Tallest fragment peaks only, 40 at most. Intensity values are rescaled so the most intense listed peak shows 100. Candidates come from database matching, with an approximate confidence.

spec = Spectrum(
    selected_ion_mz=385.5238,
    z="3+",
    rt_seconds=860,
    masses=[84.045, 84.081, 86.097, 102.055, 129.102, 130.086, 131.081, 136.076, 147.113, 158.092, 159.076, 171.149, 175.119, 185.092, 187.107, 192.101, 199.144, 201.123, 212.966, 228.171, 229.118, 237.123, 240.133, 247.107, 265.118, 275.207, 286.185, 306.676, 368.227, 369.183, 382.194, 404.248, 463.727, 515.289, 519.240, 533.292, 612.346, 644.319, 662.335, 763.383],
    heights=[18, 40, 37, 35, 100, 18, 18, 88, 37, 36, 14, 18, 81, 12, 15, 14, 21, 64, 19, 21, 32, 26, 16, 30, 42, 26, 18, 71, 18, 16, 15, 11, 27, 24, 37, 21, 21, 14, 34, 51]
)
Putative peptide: VEYTEEEKK
Match confidence: firm, 99%
Runners-up: -
Calculated mass: 1153.5503 Da | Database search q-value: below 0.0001 | Organism: Bos taurus | Order taken from the database: V1-E2
Peak assignments: immonium E-H2O (84.045); immonium K-NH3 (84.081); immonium E (102.055); y1-H2O (129.102); y1-NH3 (130.086); immonium Y (136.076); y1 (147.113); a2 (201.123); b2 (229.118); y2 (275.207); y6^2 (382.194); y3 (404.248); y7^2 (463.727); y8-H2O^2 (519.240); y4 (533.292); y5-H2O (644.319); y5 (662.335); y6 (763.383)

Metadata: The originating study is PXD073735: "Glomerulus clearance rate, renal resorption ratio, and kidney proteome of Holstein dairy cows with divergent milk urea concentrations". The specimen is from Bos taurus. Recorded for this sample: strain: German Holstein; material: kidney cortex and medulla; medium: total mixed ration, 15% crude protein. Enzymatic digestion was performed using trypsin. Data acquired on Q Exactive HF.